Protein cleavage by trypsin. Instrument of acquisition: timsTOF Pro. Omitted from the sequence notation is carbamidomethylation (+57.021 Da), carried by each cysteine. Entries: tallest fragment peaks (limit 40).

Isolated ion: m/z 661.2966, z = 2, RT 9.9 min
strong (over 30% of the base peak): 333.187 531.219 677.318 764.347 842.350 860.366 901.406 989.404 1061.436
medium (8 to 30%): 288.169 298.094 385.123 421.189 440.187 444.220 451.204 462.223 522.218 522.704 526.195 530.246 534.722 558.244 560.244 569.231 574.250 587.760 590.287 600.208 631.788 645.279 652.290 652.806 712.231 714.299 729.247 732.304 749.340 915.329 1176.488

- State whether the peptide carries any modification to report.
  Modifications to report: none.

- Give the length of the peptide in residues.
  Its length is 10 residues.

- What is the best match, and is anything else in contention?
  1. FLCHSSQEWK, probability 99%

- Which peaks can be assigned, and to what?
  [(989.404, "b8"), (901.406, "y7"), (764.347, "y6"), (1061.436, "y8"), (333.187, "y2"), (531.219, "y8(2+)"), (677.318, "y5"), (842.350, "b7-H2O"), (860.366, "b7"), (587.760, "y9(2+)"), (462.223, "y3"), (522.218, "y8-H2O(2+)"), (652.290, "precursor-H2O(2+)"), (732.304, "b6"), (645.279, "b5"), (421.189, "b3"), (714.299, "b6-H2O"), (444.220, "y3-H2O"), (522.704, "y8-NH3(2+)"), (530.246, "a4"), (451.204, "y7(2+)"), (558.244, "b4"), (298.094, "int CH"), (590.287, "y4"), (385.123, "int CHS"), (440.187, "int HSSQ")]